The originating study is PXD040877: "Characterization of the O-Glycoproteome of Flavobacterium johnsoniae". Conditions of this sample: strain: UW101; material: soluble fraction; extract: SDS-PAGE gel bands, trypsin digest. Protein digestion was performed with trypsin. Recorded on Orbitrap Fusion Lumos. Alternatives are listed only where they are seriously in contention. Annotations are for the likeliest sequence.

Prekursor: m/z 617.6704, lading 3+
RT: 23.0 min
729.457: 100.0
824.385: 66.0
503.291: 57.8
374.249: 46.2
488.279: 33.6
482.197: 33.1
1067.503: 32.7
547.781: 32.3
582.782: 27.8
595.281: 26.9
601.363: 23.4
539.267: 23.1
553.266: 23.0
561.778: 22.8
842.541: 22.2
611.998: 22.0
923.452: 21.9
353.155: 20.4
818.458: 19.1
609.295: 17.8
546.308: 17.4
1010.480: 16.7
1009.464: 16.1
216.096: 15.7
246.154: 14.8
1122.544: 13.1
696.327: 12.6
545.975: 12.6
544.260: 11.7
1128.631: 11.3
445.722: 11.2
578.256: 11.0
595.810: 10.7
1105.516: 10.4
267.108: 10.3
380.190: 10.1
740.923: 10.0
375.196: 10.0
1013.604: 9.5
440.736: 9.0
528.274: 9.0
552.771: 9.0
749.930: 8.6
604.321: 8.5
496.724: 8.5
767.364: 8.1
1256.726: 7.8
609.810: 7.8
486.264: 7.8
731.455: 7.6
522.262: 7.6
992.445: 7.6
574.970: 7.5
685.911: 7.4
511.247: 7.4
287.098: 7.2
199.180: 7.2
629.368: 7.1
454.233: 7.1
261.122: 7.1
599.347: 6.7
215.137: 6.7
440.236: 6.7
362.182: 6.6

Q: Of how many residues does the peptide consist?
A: 16 residues.

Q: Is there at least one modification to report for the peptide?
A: No reportable modification.

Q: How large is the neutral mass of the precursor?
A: 1849.989 Da, calculated as (m/z − 1.00728) × 3.

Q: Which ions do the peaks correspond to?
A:
- y3 +ARK, 374.249
- y4 +E, 503.291
- y6 +II, 729.457
- y7 +L, 842.541
- y9 +GN, 1013.604
- y10 +D, 1128.631
- y11 +K, 1256.726
- y13²⁺ +EI, 749.930
- y14²⁺ +H, 818.458
- y14³⁺, 545.975
- b2 +TN, 216.096
- b3 +H, 353.155
- b4 +E, 482.197
- b5 +I, 595.281
- b9, 1009.464
- b10 +L, 1122.544
- b10²⁺, 561.778
- y4-NH3, 486.264
- y5-NH3, 599.347
- y13-H2O²⁺, 740.923
- b5-NH3, 578.256
- b9-NH3, 992.445
- b9-NH3²⁺, 496.724
- b10-NH3, 1105.516
- b10-H2O²⁺, 552.771
- b10-NH3²⁺, 553.266
- b11-NH3²⁺, 609.810
- prec-NH3³⁺, 611.998
- HE internal, 267.108
- DGN internal, 287.098
- HEI-H2O internal, 362.182
- HEI internal, 380.190
- y14³⁺ M+1, 546.308

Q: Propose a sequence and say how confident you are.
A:
1) TNHEIKDGNLIIEARK (firm, 99%)
Looks chimeric with: APGSVGASSYPSR (2+), giving y4 522.262, y5 609.295, y6 696.327, y7 767.364, y8 824.385, y9 923.452, y10 1010.480, y11 1067.503